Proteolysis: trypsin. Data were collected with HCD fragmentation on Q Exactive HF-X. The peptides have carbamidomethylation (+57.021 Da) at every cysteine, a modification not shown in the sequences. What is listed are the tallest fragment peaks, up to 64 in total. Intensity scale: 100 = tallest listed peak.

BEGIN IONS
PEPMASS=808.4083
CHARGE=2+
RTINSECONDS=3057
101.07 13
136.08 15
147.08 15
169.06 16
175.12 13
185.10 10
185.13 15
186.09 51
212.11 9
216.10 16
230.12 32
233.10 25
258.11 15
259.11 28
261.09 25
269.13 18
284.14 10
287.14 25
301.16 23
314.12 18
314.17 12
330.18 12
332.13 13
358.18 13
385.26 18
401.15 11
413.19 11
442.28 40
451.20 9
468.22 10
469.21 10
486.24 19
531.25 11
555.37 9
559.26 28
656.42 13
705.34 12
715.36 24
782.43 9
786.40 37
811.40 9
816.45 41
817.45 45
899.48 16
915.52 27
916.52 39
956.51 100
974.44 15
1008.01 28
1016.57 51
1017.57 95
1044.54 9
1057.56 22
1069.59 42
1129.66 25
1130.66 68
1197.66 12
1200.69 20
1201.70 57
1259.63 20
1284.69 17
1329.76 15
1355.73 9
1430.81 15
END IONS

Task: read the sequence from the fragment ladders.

The 2+ precursor ion, m/z 808.4083, has neutral mass 1614.802 Da.

y series, C-terminal residue first, counted from water plus a proton (19.018):
y1 147.08: +128.06 = Q
y? 559.26: +412.18 = a stretch that the mass alone does not identify
y? 715.36: +156.10 = R
y? 786.40: +71.04 = A
y? 899.48: +113.08 = L/I
y? 956.51: +57.03 = G
y? 1069.59: +113.08 = L/I
y? 1197.66: +128.07 = Q
y? 1284.69: +87.03 = S
y? 1355.73: +71.04 = A
Between the last y ion and the whole peptide (MH+): 260.08 = perhaps E + M (order unknown)

b ladder from the N-terminus, baseline proton = 1.007:
b2 261.09: +260.08 = perhaps E + M (order unknown)
b3 332.13: +71.04 = A
b? 1057.56: +725.43 = a stretch that the mass alone does not identify

That gives <260.08>ASQLGLAR<412.18>Q; these steps do not settle the rest. L stands for leucine or isoleucine, which have the same mass.

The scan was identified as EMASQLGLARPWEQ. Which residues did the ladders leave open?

Gap 260.08 -> EM (260.083)
Gap 412.18 -> PWE (412.175)
Peptide mass: 1614.782 Da (calculated).

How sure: 0.99
Assigned peaks:
immonium Q	101.07
y1+	147.08
a2+	233.10
y2-H2O+	258.11
b2+	261.09
int ASQ-H2O	269.13
int ASQ	287.14
b3-H2O+	314.12
b3+	332.13
b4-H2O+	401.15
int PWE	413.19
y4+	559.26
y5+	715.36
y6+	786.40
y7+	899.48
y8+	956.51
b10+	1057.56
y9+	1069.59
y10+	1197.66
y11+	1284.69
y12+	1355.73